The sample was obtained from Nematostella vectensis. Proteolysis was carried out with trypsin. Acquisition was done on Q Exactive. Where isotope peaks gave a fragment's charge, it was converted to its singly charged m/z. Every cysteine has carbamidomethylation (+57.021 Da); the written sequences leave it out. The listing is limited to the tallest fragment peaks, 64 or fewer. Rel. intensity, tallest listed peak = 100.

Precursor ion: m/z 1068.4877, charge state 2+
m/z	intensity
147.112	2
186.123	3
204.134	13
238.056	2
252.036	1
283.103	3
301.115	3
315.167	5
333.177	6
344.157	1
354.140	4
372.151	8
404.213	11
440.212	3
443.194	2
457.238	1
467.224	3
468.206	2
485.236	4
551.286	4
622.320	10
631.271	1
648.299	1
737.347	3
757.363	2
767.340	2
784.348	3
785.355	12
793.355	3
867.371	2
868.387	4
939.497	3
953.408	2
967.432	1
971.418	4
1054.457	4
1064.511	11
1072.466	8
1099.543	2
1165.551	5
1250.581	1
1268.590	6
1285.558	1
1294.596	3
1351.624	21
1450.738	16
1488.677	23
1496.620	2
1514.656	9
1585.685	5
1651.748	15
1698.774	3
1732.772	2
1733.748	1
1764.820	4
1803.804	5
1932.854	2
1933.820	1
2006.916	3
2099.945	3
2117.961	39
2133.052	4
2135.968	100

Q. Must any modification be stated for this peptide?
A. None.

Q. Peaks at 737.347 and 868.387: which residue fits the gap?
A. Gap of 131.040 observed, consistent with residue mass 131.040 for methionine (M).

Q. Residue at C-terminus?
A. Lysine, written K.

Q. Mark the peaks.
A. {"y1": 147.112, "y2": 204.134, "y3": 333.177, "y4": 404.213, "y5": 551.286, "y6": 622.320, "y7": 737.347, "y8": 868.387, "y10": 1064.511, "y11": 1165.551, "y12": 1294.596, "y13": 1351.624, "y14": 1488.677, "y15": 1651.748, "y16": 1764.820, "y19": 2006.916, "b3": 301.115, "b4": 372.151, "b5": 485.236, "b6": 648.299, "b7": 785.355, "b9": 971.418, "b10": 1072.466, "b12": 1268.590, "b14": 1514.656, "b15": 1585.685, "b15++": 793.355, "b16": 1732.772, "b17": 1803.804, "b18": 1932.854, "y2-H2O": 186.123, "y3-H2O": 315.167, "b3-H2O": 283.103, "b4-H2O": 354.140, "b5-H2O": 467.224, "b5-NH3": 468.206, "b6-NH3": 631.271, "b7-H2O": 767.340, "b9-H2O": 953.408, "b10-H2O": 1054.457, "b12-H2O": 1250.581, "b15-H2O++": 784.348, "a4": 344.157, "a5": 457.238, "a7": 757.363, "precursor": 2135.968, "PVMD internal": 443.194}

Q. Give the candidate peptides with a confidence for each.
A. EGNAIYHGETPVMDAFAEGK
Confidence: very strong

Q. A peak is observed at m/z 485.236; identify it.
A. You are looking at b5 at m/z 485.236, which corresponds to the first 5 residues (EGNAI), charge 1+.

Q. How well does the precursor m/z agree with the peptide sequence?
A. We calculate m/z 1068.4888, so the error is -1.0 ppm.